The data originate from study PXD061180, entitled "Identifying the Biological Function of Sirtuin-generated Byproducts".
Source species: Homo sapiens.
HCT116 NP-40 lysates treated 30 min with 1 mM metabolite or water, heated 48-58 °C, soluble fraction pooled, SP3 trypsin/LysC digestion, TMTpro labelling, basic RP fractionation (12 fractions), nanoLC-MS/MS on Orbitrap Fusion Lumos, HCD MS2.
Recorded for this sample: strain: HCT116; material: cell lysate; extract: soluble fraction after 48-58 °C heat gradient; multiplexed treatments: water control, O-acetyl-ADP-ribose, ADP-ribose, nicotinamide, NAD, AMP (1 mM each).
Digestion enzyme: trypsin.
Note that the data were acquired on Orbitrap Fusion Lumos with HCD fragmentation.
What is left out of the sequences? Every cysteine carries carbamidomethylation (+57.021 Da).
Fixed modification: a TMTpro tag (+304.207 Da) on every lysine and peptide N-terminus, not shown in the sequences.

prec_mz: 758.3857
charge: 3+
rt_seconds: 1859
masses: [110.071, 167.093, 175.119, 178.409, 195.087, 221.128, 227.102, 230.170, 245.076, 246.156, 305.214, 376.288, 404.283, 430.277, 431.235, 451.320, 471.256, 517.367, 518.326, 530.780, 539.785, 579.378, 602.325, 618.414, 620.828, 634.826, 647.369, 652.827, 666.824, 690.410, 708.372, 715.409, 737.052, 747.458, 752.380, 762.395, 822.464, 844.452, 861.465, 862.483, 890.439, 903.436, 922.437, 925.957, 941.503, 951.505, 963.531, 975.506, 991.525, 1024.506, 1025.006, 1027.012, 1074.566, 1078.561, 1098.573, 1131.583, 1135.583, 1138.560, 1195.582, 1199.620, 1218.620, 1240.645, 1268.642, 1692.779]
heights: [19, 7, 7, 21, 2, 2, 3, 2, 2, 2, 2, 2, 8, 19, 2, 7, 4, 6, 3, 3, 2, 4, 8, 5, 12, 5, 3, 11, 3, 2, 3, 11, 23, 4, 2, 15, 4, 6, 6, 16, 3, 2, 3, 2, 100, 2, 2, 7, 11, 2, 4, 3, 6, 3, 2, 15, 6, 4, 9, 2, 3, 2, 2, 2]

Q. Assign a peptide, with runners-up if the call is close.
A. {"VLTEDEM[Oxidation]GHPEIGDAIAR": "99%"}

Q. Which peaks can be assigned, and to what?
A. {"175.12": "y1", "246.16": "y2", "430.28": "y4", "602.33": "y6", "715.41": "y7", "844.45": "y8", "941.50": "y9", "471.26": "y9(2+)", "1078.56": "y10", "539.79": "y10(2+)", "1135.58": "y11", "404.28": "b1", "517.37": "b2", "618.41": "b3", "747.46": "b4", "862.48": "b5", "991.53": "b6", "1138.56": "b7", "1195.58": "b8", "666.82": "b9(2+)", "922.44": "b14(2+)", "530.78": "y10-H2O(2+)", "1218.62": "y12-CH4SO", "1692.78": "y16-CH4SO", "1074.57": "b7-CH4SO", "1131.58": "b8-CH4SO", "1268.64": "b9-CH4SO", "376.29": "a1", "963.53": "a6", "737.05": "parent-CH4SO(3+)", "752.38": "parent-H2O(3+)", "167.09": "int. GH-CO", "195.09": "int. GH", "227.10": "int. PE", "245.08": "int. ED", "110.07": "imm(H)", "305.21": "whole tag"}

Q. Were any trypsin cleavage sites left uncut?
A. None present.

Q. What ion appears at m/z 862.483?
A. m/z 862.483 is labelled b5, which refers to the first 5 residues (VLTED), charge 1+.

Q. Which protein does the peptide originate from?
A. Farnesyl pyrophosphate synthase (FDPS, P14324), residues 93 to 110.

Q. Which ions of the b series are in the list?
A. b1, b2, b3, b4, b5, b6, b7, b8, b9 and b14.